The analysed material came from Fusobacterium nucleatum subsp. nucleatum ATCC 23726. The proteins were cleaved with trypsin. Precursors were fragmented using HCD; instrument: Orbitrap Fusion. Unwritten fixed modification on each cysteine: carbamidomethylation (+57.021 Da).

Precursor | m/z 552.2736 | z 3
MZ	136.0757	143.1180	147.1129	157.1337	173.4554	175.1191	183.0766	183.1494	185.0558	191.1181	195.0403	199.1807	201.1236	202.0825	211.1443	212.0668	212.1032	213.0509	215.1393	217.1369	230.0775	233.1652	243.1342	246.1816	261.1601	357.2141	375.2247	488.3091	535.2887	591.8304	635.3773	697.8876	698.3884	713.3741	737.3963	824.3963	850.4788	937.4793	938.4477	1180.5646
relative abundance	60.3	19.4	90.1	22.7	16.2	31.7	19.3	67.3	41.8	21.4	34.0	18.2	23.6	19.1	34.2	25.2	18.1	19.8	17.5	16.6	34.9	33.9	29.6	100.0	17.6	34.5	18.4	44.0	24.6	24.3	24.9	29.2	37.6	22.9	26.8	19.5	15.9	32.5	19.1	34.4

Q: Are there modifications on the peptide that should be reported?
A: None.

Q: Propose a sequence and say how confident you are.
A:
* DNNEIRDYFLEVK - 99%

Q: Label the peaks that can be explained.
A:
147.1129: y1
246.1816: y2
375.2247: y3
488.3091: y4
635.3773: y5
535.2887: y8 2+
591.8304: y9 2+
713.3741: y11 2+
230.0775: b2
357.2141: y3-H2O
212.0668: b2-H2O
213.0509: b2-NH3
202.0825: a2
215.1393: internal EI-CO
233.1652: internal FL-CO
243.1342: internal EI
261.1601: internal FL
136.0757: immonium Y